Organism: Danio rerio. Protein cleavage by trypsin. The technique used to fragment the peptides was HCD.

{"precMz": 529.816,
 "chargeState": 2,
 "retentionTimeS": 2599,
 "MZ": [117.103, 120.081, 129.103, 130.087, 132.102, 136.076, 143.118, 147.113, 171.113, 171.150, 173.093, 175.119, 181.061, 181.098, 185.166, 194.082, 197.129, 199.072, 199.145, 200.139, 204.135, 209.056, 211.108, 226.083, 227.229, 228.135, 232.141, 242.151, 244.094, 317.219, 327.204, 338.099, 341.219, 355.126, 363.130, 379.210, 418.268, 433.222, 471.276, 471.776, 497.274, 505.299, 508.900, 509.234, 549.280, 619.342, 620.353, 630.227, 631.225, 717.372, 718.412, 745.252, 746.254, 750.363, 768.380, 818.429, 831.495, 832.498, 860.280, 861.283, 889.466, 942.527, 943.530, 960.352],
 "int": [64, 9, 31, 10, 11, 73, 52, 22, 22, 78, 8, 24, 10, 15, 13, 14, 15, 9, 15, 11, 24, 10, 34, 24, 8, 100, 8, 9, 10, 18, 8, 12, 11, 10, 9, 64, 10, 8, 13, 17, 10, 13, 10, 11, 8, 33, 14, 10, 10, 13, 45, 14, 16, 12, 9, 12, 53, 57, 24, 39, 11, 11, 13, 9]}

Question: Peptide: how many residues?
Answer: 10 residues in total.

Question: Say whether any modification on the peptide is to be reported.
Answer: No modification to report.

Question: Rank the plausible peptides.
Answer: {"VQIVNSTLGK": "confident, 99%"}

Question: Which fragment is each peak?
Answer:
m/z 129.103: y1-H2O
m/z 130.087: y1-NH3
m/z 147.113: y1
m/z 200.139: a2
m/z 204.135: y2
m/z 211.108: b2-NH3
m/z 228.135: b2
m/z 317.219: y3
m/z 327.204: IVN internal
m/z 341.219: b3
m/z 418.268: y4
m/z 471.276: y9-H2O(2+)
m/z 505.299: y5
m/z 619.342: y6
m/z 718.412: y7
m/z 831.495: y8
m/z 832.498: y8 iso1
m/z 942.527: y9-NH3
m/z 943.530: y9-NH3 iso1

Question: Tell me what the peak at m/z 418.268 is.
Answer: The m/z 418.268 peak is y4, meaning the last 4 residues (TLGK), charge 1+.

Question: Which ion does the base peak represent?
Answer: The ion at m/z 228.135 is b2, corresponding to the first 2 residues (VQ), charge 1+.

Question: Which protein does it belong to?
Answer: 2-amino-3-ketobutyrate coenzyme A ligase, mitochondrial (gcat, Q6NWC4), residues 295 to 304.

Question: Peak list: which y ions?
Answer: y1, y2, y3, y4, y5, y6, y7 and y8.